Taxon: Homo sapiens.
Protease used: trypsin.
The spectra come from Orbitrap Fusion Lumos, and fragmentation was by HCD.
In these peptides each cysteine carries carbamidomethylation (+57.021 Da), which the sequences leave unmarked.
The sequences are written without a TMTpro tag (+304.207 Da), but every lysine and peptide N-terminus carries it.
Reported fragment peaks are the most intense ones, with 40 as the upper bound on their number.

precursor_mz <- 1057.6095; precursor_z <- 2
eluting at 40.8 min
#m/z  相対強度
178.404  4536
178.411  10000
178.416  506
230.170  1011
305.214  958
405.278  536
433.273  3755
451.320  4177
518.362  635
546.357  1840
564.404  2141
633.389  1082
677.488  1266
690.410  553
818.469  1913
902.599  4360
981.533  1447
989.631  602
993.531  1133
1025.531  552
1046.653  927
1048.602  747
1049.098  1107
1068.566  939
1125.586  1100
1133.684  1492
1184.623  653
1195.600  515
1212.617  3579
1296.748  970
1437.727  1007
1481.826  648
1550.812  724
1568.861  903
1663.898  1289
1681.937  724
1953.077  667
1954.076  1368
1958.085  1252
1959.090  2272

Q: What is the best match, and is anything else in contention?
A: QISGQYSGSPQLLK
Confidence: 0.99
Other contenders: none

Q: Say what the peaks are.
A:
* 305.214 = cleaved tag
* 405.278 = a1
* 433.273 = b1
* 451.320 = y1
* 518.362 = a2
* 546.357 = b2
* 564.404 = y2
* 633.389 = b3
* 677.488 = y3
* 690.410 = b4
* 818.469 = b5
* 902.599 = y5
* 981.533 = b6
* 989.631 = y6
* 1046.653 = y7
* 1048.602 = parent-H2O++
* 1049.098 = parent-NH3++
* 1068.566 = b7
* 1125.586 = b8
* 1133.684 = y8
* 1184.623 = a9
* 1195.600 = b9-NH3
* 1212.617 = b9
* 1296.748 = y9
* 1437.727 = b11
* 1481.826 = y11
* 1550.812 = b12
* 1568.861 = y12
* 1663.898 = b13
* 1681.937 = y13

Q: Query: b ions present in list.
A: b1, b2, b3, b4, b5, b6, b7, b8, b9, b11, b12 and b13.

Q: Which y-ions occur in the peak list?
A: y1, y2, y3, y5, y6, y7, y8, y9, y11, y12 and y13.